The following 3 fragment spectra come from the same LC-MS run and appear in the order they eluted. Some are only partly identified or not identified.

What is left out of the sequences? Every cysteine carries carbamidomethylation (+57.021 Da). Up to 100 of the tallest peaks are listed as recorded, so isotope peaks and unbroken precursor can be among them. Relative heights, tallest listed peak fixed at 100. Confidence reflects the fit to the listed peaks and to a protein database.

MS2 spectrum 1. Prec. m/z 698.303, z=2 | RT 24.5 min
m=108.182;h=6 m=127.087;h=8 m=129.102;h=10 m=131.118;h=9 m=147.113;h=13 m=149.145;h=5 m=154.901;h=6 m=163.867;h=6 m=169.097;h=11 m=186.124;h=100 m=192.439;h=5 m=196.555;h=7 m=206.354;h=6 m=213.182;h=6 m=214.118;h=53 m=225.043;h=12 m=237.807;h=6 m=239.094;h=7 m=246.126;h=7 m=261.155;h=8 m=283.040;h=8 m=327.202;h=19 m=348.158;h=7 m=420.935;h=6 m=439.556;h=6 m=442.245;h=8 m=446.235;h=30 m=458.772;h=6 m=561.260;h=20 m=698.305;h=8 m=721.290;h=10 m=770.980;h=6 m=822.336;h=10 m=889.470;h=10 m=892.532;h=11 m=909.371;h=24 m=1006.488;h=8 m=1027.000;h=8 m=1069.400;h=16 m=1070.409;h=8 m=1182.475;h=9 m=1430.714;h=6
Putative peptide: NVLCSTCN(deam)GQGGK (99%)
Matched peaks: 129.10 is y1-H2O | 147.11 is y1 | 186.12 is a2 | 214.12 is b2 | 261.16 is y3 | 327.20 is b3 | 446.24 is y5 | 561.26 is y6 | 698.31 is p^2 | 721.29 is y7 | 822.34 is y8 | 909.37 is y9 | 1069.40 is y10 | 1070.41 is y10 13C | 1182.48 is y11

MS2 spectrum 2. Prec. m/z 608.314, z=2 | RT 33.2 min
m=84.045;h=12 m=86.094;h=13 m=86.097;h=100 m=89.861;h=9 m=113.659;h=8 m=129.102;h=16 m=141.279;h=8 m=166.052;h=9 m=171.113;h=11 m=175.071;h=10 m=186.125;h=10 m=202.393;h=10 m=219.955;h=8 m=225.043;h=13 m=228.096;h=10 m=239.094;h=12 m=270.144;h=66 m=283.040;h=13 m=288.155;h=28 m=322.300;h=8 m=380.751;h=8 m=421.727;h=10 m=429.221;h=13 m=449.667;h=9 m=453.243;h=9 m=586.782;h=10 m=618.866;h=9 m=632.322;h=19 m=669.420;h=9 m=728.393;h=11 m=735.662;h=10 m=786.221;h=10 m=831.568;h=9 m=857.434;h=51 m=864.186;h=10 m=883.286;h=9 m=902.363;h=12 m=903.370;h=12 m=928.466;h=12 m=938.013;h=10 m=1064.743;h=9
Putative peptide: SSLAPQN(deam)EQLK (65%); else SSLAPQNEQ(deam)LK (5%)
Positional isomers that this scan does not fully resolve.
Matched peaks, taking the likeliest candidate: 84.05 is imm E-H2O | 86.10 is imm L/I | 129.10 is y1-H2O | 175.07 is b2 | 270.14 is b3-H2O | 288.16 is b3 | 429.22 is y7^2 | 632.32 is y5 | 857.43 is y7 | 928.47 is y8

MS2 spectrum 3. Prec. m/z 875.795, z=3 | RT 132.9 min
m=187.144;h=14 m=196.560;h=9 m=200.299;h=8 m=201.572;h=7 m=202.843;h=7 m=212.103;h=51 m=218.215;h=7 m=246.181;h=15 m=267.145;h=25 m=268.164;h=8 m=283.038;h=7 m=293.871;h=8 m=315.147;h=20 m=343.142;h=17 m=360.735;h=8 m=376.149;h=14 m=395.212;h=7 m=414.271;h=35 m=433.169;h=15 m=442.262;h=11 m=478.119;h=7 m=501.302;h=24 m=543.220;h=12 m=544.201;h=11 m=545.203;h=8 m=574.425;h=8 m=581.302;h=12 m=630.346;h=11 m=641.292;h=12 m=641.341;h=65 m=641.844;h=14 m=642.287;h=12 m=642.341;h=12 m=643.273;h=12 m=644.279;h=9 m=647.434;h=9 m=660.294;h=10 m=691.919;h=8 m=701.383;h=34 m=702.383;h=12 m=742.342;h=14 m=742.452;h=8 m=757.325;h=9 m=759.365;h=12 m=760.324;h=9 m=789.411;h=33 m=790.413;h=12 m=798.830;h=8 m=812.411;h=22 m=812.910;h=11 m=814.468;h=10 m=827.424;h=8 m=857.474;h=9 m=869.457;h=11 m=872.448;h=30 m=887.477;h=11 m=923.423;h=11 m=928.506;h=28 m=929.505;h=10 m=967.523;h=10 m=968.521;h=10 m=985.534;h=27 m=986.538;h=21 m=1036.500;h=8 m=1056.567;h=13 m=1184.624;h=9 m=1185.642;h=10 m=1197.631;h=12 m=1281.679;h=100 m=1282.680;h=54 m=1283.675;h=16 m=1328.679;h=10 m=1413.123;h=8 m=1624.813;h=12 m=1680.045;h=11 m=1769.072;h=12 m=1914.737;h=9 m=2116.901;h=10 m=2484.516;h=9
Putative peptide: QGPYDVVLLP(ox)GGMPGAQNLAESPAVK picked at isotope +1 (75%); else QGPYDVVLLPGGM(ox)PGAQNLAESPAVK picked at isotope +1 (15%)
Positional isomers that this scan does not fully resolve.
Matched peaks, taking the likeliest candidate: 246.18 is y2 | 268.16 is internal-PAV | 343.14 is internal-GGMP | 376.15 is internal-PYD | 414.27 is y4 | 433.17 is internal-GPYD | 501.30 is y5 | 543.22 is b5-H2O | 544.20 is b5-NH3 | 545.20 is b5-NH3 13C | 581.30 is internal-PGAQNL | 630.35 is y6 | 641.34 is y13^2 | 641.84 is y13^2 13C | 642.29 is b6-H2O | 642.34 is y13^2 13C2 | 643.27 is b6-NH3 | 644.28 is b6-NH3 13C | 660.29 is b6 | 701.38 is y7 | 702.38 is y7 13C | 742.34 is b7-NH3 | 759.37 is b7 | 814.47 is y8 | 872.45 is b8 | 928.51 is y9 | 929.51 is y9 13C | 967.52 is b9-H2O | 968.52 is b9-H2O 13C | 985.53 is b9 | 986.54 is b9 13C | 1056.57 is y10 | 1184.62 is y12 | 1281.68 is y13 | 1282.68 is y13 13C | 1283.68 is y13 13C2

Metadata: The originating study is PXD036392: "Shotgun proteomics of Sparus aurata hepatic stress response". Origin (species): Sparus aurata. Label-free shotgun proteomics of gilthead seabream liver to characterise the hepatic stress response. Three separate trials (overcrowding, repeated net handling with air exposure, and hypoxia) each compared a control group with a challenged group in triplicate tanks, with two fish sampled per tank. Experimental condition: material: liver; trial: net handling; time: 45 days. Proteins were proteolysed with trypsin. Data were collected on Q Exactive.